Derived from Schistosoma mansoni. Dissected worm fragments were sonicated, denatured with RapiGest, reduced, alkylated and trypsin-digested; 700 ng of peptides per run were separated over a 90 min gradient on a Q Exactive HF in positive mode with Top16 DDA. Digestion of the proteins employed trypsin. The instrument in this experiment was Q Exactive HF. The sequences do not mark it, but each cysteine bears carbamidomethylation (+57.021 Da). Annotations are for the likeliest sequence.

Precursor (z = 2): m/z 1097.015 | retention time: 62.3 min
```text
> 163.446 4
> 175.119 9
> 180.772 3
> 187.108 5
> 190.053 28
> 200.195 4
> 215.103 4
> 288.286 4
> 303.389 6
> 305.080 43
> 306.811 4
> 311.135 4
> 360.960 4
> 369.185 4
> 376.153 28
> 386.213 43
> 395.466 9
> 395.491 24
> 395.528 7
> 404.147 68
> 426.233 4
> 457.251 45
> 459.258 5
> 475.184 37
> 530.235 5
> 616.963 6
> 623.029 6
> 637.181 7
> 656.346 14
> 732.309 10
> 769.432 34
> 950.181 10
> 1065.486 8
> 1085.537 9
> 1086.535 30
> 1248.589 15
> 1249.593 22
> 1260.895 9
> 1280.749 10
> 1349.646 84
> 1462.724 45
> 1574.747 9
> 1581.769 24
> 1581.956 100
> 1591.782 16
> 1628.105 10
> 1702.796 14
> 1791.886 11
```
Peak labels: 175.119 -> y1+ +R | 386.213 -> y3+ +PN | 457.251 -> y4+ +A | 656.346 -> y6+ +AQ | 769.432 -> y7+ +L | 1085.537 -> y10+ +NSD | 1248.589 -> y11+ +Y | 1349.646 -> y12+ +T | 1462.724 -> y13+ +I | 190.053 -> b1+ +(+42.01)-M(+15.99) | 305.080 -> b2+ +D | 404.147 -> b3+ +V | 475.184 -> b4+ +A | 369.185 -> y3-NH3+ | 376.153 -> a3+ | 187.108 -> DV-CO internal | 215.103 -> DV internal | 1249.593 -> y11+ isotope
Proposed peptide: (+42.01)-M(+15.99)DVAQQITYNSDLAQAPNR
Match confidence: confident
Elemental formula: C91H145N27O34S
Explained intensity: 59%
Backbone bonds with an ion: 13 of 18
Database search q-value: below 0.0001